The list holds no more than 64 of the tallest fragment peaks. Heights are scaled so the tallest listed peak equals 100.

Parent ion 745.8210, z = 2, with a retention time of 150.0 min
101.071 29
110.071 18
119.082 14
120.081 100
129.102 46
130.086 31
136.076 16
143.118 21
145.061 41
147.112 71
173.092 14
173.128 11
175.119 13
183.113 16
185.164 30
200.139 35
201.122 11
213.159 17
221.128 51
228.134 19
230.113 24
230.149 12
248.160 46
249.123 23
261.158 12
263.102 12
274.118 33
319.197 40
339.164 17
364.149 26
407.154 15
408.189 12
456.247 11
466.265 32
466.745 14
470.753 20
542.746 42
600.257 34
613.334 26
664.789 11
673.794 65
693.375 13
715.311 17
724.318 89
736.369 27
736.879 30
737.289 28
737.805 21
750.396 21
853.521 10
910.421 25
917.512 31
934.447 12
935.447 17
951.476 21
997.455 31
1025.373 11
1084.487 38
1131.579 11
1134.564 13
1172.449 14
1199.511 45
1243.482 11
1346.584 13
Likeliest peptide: (+43.01)-TFDSSC(+57.02)HFFATK
Conf.: 99%
Also possible: none close
Mods: carbamylation on the N-terminus and carbamidomethylation on C6 | Chemical formula: C66H91N17O21S | Intensity explained: 53% | From protein: SPARC (SPARC, P09486) | Taxon: Homo sapiens
Peak labels:
mz,ion
110.07,Imm-H
120.08,Imm-F
129.10,y1-18
130.09,y1-17
145.06,b1
147.11,y1
173.09,int. AT
230.15,y2-18
248.16,y2
263.10,int. FD
274.12,b2-18
319.20,y3
407.15,b3
466.27,y4
542.75,y9^2+
600.26,y10^2+
613.33,y5
664.79,y11-18^2+
673.79,y11^2+
750.40,y6
910.42,y7
997.46,y8
1025.37,b8
1084.49,y9
1172.45,b9
1199.51,y10
1243.48,b10
1346.58,y11

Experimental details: The specimen is from Homo sapiens. Recorded for this sample: material: cell line; strain: 59M. The peptides result from digestion with trypsin. Note that fragmentation was by HCD.